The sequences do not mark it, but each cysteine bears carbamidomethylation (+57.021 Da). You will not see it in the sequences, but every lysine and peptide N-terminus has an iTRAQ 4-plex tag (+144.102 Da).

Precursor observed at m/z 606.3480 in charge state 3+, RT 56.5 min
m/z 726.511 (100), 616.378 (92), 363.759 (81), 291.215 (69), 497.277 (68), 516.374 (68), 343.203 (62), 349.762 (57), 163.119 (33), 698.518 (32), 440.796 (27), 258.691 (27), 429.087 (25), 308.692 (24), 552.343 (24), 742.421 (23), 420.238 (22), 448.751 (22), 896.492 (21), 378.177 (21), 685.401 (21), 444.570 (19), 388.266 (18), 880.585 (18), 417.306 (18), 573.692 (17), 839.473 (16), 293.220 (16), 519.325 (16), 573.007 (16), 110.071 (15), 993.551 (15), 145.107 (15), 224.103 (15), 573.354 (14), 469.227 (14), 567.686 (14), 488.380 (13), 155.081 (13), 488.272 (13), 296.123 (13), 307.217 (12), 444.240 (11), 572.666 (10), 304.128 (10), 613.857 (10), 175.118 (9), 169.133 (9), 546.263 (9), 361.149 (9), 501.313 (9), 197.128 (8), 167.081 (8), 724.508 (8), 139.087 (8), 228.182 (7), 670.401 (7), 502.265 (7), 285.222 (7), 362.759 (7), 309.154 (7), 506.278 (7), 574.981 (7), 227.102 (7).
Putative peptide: KVPLPGPGS[+79.9663]PEVK, 0.99
Formula: C72[13C]9H138N18[15N]3O23P; Monoisotopic mass: 1816.0225 Da; Precursor mass error: -0.2 ppm; Explained intensity: 70%; Bond coverage: 8 of 12; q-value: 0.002; Protein match: Caskin-1 (CASKIN1, Q8WXD9); Residues whose order the peaks leave open: P5-G6, P7-S9, E11-V12
Peak annotations: 145.11 intact tag; 155.08 internal-PG; 169.13 internal-VP-CO; 197.13 internal-VP; 227.10 internal-PE; 258.69 b2 2+; 291.22 y1; 307.22 b3 2+; 308.69 y4 2+; 309.15 internal-PGPG; 343.20 y5-H3PO4 2+; 363.76 b4 2+; 417.31 b1; 420.24 y7-H3PO4 2+; 440.80 b6 2+; 448.75 y8-H3PO4 2+; 469.23 y7 2+; 488.38 a2; 497.28 y9-H3PO4 2+; 501.31 y3-H2O; 516.37 b2; 519.33 y3; 546.26 y9 2+; 552.34 b9-H3PO4 2+; 573.69 precursor-H3PO4 3+; 616.38 y4; 685.40 y5-H3PO4; 698.52 a4; 726.51 b4; 742.42 y6-H3PO4; 839.47 y7-H3PO4; 880.59 b6; 896.49 y8-H3PO4; 993.55 y9-H3PO4

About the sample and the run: Species: Homo sapiens. Recorded for this sample: strain: HCT116; material: cells; extract: IMAC phosphopeptide enrichment; itraq mix: metastatic clone (116, 117) and non-metastatic parent clone (114, 115). Proteins were digested with trypsin. Measurements were performed with LTQ Orbitrap Velos as the instrument.